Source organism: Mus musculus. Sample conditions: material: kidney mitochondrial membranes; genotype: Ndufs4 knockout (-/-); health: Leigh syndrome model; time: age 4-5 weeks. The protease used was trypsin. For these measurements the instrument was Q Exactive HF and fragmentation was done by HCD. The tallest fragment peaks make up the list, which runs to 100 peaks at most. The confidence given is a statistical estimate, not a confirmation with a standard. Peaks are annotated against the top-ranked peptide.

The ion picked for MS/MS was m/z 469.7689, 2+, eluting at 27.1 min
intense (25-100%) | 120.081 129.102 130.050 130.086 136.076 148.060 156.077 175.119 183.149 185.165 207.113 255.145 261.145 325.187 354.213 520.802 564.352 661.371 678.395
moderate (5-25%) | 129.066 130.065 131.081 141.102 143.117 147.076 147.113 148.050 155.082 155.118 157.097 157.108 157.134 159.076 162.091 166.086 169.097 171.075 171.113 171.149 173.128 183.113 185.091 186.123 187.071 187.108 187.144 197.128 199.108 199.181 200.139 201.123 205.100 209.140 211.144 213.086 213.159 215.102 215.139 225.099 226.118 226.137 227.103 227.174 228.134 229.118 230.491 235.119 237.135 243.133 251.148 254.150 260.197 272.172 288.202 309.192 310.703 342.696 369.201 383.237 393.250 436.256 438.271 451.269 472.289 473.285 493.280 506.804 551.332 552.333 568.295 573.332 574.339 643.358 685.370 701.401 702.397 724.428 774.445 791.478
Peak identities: 148.060 [y1], 261.145 [y2], 186.123 [b2], 354.213 [b4], 451.269 [b5], 226.137 [b5^2], 564.352 [b6], 678.395 [b7], 791.478 [b8], 130.050 [y1-H2O], 243.133 [y2-H2O], 568.295 [y5-NH3], 169.097 [b2-NH3], 661.371 [b7-NH3], 774.445 [b8-NH3], 226.118 [GPA internal], 325.187 [PLN internal], 438.271 [PLNL internal], 493.280 [PAPLN internal]
Sequences that fit:
- KGPAPLNLE 0.99
Modifications: none | Molecular formula: C42H71N11O13 | Share of listed intensity explained: 29% | Bonds covered: 6 of 8 | Protein match: Cytochrome b-c1 complex subunit Rieske, mitochondrial (Uqcrfs1, Q9CR68) | Residues: 251-259